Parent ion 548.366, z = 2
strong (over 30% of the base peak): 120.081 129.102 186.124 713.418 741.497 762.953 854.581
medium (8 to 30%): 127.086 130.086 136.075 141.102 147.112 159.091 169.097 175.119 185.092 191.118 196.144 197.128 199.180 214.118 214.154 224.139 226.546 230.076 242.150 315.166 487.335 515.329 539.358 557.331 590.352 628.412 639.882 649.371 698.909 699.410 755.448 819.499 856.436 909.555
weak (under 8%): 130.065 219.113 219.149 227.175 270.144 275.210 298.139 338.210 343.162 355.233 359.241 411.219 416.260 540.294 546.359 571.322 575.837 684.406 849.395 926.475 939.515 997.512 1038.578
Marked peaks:
175.119 → y1
214.154 → a2
224.139 → b2-H2O
242.150 → b2
338.210 → b3-NH3
355.233 → b3
416.260 → y4
515.329 → y5
539.358 → parent-H2O++
628.412 → y6
741.497 → y7
854.581 → y8
Sequences that fit:
1. QLILIVAAVR, 0.99
Calculated mass: 1094.7176 Da
Explained intensity: 20%
Backbone bonds with an ion: 6 of 9
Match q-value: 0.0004
Protein match: Methyl-accepting chemotaxis protein (Ferpe_0367, H9UAG4)
Species: Fervidobacterium pennivorans
Residues whose order the peaks leave open: Q1-L2, A7-V9

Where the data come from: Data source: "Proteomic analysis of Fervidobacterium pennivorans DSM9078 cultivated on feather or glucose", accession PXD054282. The sample was prepared from Fervidobacterium pennivorans DSM 9078. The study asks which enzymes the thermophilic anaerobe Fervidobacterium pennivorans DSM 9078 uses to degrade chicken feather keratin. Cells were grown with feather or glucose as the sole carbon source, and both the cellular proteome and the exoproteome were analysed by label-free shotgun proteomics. The proteins had been digested by trypsin. MS/MS acquired on Orbitrap Exploris 480.